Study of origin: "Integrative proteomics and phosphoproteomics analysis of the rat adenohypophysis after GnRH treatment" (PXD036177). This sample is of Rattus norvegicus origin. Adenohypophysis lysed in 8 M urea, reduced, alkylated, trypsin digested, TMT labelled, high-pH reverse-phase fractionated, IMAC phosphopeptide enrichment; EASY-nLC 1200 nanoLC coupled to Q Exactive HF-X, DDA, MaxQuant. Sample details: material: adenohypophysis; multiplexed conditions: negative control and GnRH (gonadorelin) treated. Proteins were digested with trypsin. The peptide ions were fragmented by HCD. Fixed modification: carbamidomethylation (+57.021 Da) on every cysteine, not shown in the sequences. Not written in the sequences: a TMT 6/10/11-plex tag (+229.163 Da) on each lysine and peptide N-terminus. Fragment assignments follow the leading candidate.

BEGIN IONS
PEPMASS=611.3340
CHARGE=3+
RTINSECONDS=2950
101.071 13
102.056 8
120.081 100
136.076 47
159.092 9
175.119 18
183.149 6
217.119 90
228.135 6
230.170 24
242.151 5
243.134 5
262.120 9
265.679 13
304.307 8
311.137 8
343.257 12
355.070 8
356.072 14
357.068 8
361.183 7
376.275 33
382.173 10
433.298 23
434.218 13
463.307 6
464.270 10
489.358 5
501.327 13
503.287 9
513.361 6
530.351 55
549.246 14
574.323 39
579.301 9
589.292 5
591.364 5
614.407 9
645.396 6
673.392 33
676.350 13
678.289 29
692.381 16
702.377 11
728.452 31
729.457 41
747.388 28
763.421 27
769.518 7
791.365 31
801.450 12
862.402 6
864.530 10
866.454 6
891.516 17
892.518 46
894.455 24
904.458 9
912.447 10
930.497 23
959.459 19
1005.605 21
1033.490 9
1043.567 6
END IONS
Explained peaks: y_1 +K (376.275), y_2 +G (433.298), y_3 +P (530.351), y_3(2+) (265.679), b_2 +YA (464.270), b_4 +PD (676.350), b_5 +A (747.388), b_6 +F (894.455), immonium F (120.081), immonium Y (136.076), whole tag (230.170)
Possible sequences:
1) YAPDAFFNFPGK | 99%
Chemical formula: C84[13C]8H128N16[15N]2O21
Mass error: +5.0 ppm
Share of listed intensity explained: 32%
Backbone bonds with an ion: 7 of 11
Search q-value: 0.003
Protein match: Lipopolysaccharide-responsive and beige-like anchor protein (Lrba, A0A0G2JYR4)
Protein positions: 201-212
Residues whose order the peaks leave open: Y1-A2, P3-D4, F7-F9